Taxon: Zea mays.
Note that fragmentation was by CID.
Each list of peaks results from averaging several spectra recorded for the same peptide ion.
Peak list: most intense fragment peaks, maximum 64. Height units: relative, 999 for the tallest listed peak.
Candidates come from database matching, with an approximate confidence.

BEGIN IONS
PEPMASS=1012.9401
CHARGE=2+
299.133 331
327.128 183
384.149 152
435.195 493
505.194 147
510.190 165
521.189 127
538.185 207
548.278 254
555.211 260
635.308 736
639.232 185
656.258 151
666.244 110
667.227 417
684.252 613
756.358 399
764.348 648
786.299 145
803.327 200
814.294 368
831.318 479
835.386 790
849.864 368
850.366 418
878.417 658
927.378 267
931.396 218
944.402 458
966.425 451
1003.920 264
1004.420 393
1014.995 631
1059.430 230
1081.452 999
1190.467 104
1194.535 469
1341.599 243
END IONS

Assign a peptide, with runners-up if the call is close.
YYGGNEFIDMAESLC[Carbamidomethyl]QK
Reliability: 99%
Close rivals: n/a

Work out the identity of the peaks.
1081.452 is y9 | 835.386 is y7 | 635.308 is y5 | 764.348 is y6 | 684.252 is b6 | 435.195 is y3 | 831.318 is b7 | 1194.535 is y10 | 944.402 is b8 | 966.425 is y8 | 850.366 is y15²⁺ M+1 | 667.227 is b6-NH3 | 1004.420 is precursor-NH3²⁺ | 849.864 is y15²⁺ | 814.294 is b7-NH3 | 299.133 is a2 | 927.378 is b8-NH3 | 1003.920 is precursor-H2O²⁺ | 555.211 is b5 | 548.278 is y4 | 1341.599 is y11 | 1059.430 is b9 | 931.396 is y16²⁺ | 538.185 is b5-NH3 | 803.327 is a7 | 327.128 is b2 | 384.149 is b3 | 656.258 is a6 | 666.244 is b6-H2O | 1190.467 is b10